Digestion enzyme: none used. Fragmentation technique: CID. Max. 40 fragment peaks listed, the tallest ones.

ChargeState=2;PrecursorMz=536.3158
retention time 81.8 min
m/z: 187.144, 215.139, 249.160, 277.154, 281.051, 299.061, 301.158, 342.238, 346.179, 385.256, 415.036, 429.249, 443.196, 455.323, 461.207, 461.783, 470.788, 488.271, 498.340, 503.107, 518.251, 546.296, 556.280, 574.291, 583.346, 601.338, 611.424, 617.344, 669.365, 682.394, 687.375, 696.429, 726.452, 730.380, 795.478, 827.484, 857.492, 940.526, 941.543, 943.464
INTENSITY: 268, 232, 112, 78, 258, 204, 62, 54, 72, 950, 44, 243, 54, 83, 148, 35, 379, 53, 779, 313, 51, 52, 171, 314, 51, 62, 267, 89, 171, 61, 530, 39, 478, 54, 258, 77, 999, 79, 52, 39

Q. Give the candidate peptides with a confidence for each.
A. TLMDILPRI
Est. probability: 99%

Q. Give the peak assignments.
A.
  187.144 a2+
  215.139 b2+
  346.179 b3+
  385.256 y3+
  429.249 y7++
  443.196 b4-H2O+
  461.207 b4+
  498.340 y4+
  546.296 a5+
  556.280 b5-H2O+
  574.291 b5+
  611.424 y5+
  669.365 b6-H2O+
  687.375 b6+
  726.452 y6+
  857.492 y7+
  940.526 b8+

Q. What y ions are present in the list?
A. y3, y4, y5, y6 and y7.